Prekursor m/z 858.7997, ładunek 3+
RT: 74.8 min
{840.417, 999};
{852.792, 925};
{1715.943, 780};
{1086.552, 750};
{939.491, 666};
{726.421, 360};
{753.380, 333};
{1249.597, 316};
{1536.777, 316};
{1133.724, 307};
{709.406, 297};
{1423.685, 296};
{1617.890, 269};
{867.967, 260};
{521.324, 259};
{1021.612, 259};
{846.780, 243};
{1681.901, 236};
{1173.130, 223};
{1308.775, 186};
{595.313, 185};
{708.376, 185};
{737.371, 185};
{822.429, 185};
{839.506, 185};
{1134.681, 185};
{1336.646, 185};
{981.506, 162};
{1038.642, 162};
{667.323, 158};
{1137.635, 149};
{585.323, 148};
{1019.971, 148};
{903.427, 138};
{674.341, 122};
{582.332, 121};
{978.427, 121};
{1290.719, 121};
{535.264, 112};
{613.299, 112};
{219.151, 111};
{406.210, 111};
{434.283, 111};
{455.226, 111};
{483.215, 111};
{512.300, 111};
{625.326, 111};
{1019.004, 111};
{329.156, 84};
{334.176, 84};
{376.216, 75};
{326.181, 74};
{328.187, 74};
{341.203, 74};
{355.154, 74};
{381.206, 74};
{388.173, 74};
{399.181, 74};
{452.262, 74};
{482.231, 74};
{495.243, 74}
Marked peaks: y(7) = 753.380, y(8) +S = 840.417, y(9) +V = 939.491, y(10) +F = 1086.552, y(11) +Y = 1249.597, y(12) +S = 1336.646, y(13) +S = 1423.685, y(14) +I = 1536.777, y(21)(2+) = 1137.635, y(22)(2+) +A = 1173.130, b(7) = 726.421, b(8) +L = 839.506, b(10) +KA = 1038.642, y(10)-NH3(2+) = 535.264, b(4)-NH3 = 355.154, b(5)-H2O = 482.231, b(5)-NH3 = 483.215, b(6)-H2O = 595.313, b(10)-NH3 = 1021.612, b(11)-H2O = 1133.724, b(11)-NH3 = 1134.681, b(13)-NH3 = 1308.775, b(15)-H2O = 1617.890, prec-H2O(3+) = 852.792, int FVS = 334.176
ID: QTAAQLILKAISSYFVSTMSSSIK [99%]
PTMs: none; Formula: C115H192N28O36S; Matched intensity: 58%; Bond coverage: 12 of 23; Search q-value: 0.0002; Protein match: Core histone macro-H2A.1 (Macroh2a1, Q9QZQ8); Position in protein: 321-344; Taxon: Mus musculus; Neutral mass: 2573.377 Da; Stretches of unproven order: Q1-T2, A4-I7, K9-A10, T18-K24

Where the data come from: Sample organism: Mus musculus. Experimental condition: time: adult. The peptides come from proteins digested with trypsin. Instrument used: TripleTOF 5600.